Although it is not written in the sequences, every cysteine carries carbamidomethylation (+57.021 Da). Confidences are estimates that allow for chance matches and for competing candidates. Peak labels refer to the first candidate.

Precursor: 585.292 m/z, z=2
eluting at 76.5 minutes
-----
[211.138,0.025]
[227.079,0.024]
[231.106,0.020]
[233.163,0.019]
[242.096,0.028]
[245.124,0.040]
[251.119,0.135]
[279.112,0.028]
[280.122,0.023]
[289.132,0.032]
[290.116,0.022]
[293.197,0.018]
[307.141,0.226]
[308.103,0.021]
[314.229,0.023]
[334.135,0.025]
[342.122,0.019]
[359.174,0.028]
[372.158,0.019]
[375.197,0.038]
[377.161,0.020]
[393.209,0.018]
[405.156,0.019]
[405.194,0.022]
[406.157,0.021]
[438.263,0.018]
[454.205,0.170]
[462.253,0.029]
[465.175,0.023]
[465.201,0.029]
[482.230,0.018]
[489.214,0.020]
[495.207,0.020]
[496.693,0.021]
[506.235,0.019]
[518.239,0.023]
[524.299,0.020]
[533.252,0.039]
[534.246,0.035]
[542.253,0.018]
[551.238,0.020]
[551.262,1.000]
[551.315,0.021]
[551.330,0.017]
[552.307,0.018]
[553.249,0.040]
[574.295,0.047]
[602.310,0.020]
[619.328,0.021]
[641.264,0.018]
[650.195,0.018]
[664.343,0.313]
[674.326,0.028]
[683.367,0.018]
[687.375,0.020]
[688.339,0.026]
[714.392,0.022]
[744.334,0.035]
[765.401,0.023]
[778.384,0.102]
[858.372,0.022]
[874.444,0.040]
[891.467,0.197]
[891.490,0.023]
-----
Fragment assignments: 245.124 int PF | 251.119 a2 | 279.112 b2 | 289.132 y2-H2O | 290.116 y2-NH3 | 307.141 y2 | 308.103 int FC | 375.197 int FLN | 405.156 int PFC | 454.205 y3 | 489.214 b4-NH3 | 506.235 b4 | 518.239 int IPFC | 533.252 y4-H2O | 534.246 y4-NH3 | 551.262 y4 | 602.310 b5-NH3 | 619.328 b5 | 664.343 y5 | 778.384 y6 | 874.444 y7-NH3 | 891.467 y7
Interpretation: MFLNIPFCK
How sure: 99%
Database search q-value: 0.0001
Source protein: Vitellogenin 3, phosvitinless (vtg3, A0A8D0AVN1)
Protein positions: 418-426
Neutral mass: 1168.569 Da

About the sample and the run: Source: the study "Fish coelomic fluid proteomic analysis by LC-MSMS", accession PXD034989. Peptides were produced with trypsin as the protease. These spectra were measured on timsTOF Pro.